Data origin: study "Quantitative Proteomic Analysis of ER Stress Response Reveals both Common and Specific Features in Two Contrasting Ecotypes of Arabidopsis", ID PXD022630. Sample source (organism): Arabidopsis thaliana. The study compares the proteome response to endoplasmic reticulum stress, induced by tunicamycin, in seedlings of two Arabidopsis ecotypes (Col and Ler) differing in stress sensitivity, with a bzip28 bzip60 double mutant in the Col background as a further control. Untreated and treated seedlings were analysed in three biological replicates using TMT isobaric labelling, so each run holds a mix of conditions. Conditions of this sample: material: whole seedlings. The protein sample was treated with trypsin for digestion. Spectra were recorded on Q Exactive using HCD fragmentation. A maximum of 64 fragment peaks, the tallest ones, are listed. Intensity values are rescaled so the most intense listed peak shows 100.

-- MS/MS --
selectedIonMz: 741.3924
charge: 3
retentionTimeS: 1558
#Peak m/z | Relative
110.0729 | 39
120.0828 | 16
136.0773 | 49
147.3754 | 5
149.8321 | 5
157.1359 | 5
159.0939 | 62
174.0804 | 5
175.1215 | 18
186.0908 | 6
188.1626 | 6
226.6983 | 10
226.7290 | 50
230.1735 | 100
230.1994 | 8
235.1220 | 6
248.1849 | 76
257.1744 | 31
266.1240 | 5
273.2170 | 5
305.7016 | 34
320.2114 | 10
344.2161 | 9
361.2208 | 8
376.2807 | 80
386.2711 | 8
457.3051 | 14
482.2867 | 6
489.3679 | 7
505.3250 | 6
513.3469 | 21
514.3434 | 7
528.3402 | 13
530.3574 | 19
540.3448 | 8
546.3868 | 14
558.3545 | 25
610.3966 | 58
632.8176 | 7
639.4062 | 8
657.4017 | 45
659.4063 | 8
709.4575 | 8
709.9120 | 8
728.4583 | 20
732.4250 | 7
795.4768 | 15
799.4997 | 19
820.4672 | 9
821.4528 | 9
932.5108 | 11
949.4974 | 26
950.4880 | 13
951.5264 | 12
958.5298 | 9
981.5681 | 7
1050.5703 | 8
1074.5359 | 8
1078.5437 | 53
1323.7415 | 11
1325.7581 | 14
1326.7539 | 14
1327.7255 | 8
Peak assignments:
230.1735 → cleaved tag
376.2807 → y1
159.0939 → imm W
610.3966 → y3
1078.5437 → b7
136.0773 → imm Y
110.0729 → imm H
305.7016 → y3++
257.1744 → y2++
949.4974 → b6
513.3469 → y2
795.4768 → y5
457.3051 → b2
528.3402 → b3
950.4880 → b6 M+1
958.5298 → y6
344.2161 → b1
361.2208 → y4-NH3++
514.3434 → y2 M+1
235.1220 → internal PH
186.0908 → internal GQ
Match: (tmt)-NIAEYEEWYGQPHK(tmt)
Confidence in the match: 99%
Modified residues: a TMT 6/10/11-plex tag on the N-terminus and a TMT 6/10/11-plex tag on K14 | Precursor error: +15.5 ppm | Bond coverage: 10 of 13 | Measured neutral mass: 2221.155 Da | Stretches of unproven order: E4-E6, G10-Q11